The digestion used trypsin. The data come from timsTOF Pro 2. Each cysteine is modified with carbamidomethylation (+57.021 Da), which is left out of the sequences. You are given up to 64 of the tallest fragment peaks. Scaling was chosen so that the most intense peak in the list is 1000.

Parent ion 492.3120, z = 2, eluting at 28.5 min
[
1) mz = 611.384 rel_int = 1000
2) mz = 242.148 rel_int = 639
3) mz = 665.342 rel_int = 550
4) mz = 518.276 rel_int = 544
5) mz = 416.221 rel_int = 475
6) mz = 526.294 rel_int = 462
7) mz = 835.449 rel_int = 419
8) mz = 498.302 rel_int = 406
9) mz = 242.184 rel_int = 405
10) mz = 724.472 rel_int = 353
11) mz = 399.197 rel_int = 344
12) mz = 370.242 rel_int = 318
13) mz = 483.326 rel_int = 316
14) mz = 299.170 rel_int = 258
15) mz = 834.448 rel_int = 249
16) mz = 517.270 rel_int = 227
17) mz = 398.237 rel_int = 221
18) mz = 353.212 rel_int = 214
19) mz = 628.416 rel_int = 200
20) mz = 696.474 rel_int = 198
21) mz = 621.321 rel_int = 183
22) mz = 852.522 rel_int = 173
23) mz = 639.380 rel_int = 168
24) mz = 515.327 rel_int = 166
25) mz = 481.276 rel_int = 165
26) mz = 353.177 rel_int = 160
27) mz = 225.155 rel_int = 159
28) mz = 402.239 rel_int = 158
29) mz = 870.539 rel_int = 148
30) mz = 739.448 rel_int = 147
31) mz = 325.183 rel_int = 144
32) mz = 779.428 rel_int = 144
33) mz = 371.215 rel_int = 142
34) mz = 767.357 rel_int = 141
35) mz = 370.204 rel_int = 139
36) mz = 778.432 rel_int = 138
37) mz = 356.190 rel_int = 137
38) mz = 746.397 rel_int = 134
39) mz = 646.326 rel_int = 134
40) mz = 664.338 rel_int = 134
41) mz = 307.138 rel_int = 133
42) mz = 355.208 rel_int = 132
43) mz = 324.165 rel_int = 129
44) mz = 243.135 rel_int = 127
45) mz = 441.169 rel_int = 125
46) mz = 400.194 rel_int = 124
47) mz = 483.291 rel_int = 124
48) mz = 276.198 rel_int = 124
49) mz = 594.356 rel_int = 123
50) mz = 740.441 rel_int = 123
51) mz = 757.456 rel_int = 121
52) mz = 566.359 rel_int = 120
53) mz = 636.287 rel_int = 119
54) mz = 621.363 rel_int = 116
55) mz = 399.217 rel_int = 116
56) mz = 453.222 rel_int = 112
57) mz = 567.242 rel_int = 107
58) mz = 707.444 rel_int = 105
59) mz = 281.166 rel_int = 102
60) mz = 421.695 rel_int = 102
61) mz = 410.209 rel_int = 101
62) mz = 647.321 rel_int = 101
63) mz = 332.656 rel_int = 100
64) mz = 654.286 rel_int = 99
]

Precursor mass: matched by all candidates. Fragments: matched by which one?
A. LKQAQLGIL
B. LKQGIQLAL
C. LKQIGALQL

Answer: C, LKQIGALQL.

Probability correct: 99%
Matched peaks: 611.384 is b6, 242.148 is y2-H2O, 242.184 is b2, 724.472 is b7, 370.242 is b3, 483.326 is b4, 299.170 is internal QIG, 353.212 is b3-NH3, 696.474 is a7, 852.522 is b8, 225.155 is b2-NH3, 870.539 is y8, 370.204 is internal QIGA, 243.135 is y2-NH3, 594.356 is b6-NH3, 707.444 is b7-NH3